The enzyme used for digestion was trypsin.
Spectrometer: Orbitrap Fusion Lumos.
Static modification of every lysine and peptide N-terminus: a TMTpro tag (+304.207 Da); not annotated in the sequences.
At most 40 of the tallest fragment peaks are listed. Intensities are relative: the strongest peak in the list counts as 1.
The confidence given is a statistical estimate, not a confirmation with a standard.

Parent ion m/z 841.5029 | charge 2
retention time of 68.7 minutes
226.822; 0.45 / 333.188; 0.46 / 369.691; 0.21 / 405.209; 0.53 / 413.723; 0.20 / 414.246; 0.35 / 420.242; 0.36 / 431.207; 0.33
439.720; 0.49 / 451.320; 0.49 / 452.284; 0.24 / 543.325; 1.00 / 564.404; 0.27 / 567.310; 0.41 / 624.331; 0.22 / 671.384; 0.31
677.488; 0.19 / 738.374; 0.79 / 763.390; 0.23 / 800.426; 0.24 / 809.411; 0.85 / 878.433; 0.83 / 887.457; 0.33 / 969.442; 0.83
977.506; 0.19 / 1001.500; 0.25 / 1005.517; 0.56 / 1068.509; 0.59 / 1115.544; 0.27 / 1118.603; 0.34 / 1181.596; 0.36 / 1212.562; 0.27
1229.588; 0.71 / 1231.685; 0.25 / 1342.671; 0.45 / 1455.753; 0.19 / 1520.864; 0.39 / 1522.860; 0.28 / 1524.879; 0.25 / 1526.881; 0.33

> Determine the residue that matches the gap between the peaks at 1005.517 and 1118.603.
A gap of 113.086 fits leucine or isoleucine (L/I), residue mass 113.084.

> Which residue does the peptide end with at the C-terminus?
It is lysine (K).

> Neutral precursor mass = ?
Result 1680.991 Da; calc: (m/z − 1.00728) × 2.

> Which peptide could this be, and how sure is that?
DAGAGSIEILK
Confidence: secure

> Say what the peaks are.
b(8) at 1005.517; y(1) at 451.320; b(1) at 420.242; b(9) at 1118.603; y(2) at 564.404; b(10) at 1231.685; b(6) at 763.390; y(3) at 677.488

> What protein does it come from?
Polyketide cyclase (Bd3674, Q6MH82), residues 87 to 97.

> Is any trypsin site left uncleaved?
Zero.